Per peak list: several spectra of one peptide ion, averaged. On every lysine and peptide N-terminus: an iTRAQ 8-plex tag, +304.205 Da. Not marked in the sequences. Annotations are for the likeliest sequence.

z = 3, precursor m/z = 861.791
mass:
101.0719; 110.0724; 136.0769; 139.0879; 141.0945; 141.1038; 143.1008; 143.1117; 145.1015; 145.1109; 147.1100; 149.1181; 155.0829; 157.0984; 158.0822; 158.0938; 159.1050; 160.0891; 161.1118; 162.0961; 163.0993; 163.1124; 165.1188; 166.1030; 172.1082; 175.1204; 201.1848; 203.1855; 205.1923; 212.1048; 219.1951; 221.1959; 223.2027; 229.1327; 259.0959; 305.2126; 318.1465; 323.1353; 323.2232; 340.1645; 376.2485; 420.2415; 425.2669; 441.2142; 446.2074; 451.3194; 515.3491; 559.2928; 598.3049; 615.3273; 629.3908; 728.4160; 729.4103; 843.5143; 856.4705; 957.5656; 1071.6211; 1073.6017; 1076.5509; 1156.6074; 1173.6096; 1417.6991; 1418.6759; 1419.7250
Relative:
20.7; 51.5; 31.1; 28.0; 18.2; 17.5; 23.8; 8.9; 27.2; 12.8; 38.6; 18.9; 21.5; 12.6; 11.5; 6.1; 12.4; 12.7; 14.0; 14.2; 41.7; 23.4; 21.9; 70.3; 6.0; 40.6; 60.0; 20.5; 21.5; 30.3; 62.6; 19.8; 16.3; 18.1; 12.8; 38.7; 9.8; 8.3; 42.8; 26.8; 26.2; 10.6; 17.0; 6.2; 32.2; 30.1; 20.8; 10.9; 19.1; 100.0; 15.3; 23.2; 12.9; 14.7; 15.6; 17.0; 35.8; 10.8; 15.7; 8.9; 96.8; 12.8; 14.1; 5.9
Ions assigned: y1 at 175.1204, y5 at 615.3273, y6 at 728.4160, y7 at 856.4705, y9 at 1076.5509, y10 at 1173.6096, b2 at 515.3491, b3 at 629.3908, b5 at 843.5143, b6 at 957.5656, b7 at 1071.6211, y1-NH3 at 158.0938, y5-NH3 at 598.3049, y10-NH3 at 1156.6074, int(PGY) at 318.1465, int(PNQ) at 340.1645, int(PSQQ) at 441.2142, int(QPGY) at 446.2074, int(PGYQI) at 559.2928, imm(Q) at 101.0719, imm(Y) at 136.0769, tag ion at 305.2126, y6 M+1 at 729.4103
What it could be: {"PINTLNNPNQPGYQIPSQQR": "99%"}
Mods: only the fixed ones; Formula: C105[13C]7H179N34[15N]O35; Calculated monoisotopic mass: 2582.3508 Da; Bonds covered: 11 of 19; Residues the ladder does not order: P1-I2, T4-L5, P8-Q10, G12-Y13, P16-Q19

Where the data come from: Organism(s): Escherichia coli. Fragmentation = HCD.